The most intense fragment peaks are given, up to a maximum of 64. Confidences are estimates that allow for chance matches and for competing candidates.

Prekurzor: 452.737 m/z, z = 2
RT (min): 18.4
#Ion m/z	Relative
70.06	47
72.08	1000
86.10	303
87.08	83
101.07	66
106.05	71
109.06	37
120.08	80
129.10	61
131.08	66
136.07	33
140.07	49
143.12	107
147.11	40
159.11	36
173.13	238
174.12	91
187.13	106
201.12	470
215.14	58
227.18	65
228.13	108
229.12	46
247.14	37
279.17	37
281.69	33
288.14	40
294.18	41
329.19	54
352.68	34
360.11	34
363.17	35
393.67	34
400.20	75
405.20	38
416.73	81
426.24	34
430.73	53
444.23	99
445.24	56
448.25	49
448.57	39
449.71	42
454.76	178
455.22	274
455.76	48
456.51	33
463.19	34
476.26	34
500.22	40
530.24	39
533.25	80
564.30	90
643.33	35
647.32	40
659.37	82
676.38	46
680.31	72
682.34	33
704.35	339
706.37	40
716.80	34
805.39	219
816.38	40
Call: VTGWQWK 95%
Mods: none | Source protein: Cytochrome c oxidase subunit 2 (ctaC, G4SUT7) | Location: 124-130 | Taxon: Methylotuvimicrobium alcaliphilum | Observed mass: 903.459 Da
Peak identities:
imm(V) 72.08
b2 201.12
y5 704.35
a2 173.13
y6 805.39
b4 444.23
imm(Q) 101.07
y1-H2O 129.10
y4 647.32
y1 147.11
y5++ 352.68

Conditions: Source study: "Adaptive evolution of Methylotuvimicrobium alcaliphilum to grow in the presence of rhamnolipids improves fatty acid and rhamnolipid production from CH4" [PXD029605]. Species sampled: Methylotuvimicrobium alcaliphilum 20Z. Conditions of this sample: material: cells; medium: Pi medium with methane. The digestion used trypsin. Spectra from 6550 iFunnel Q-TOF LC/MS.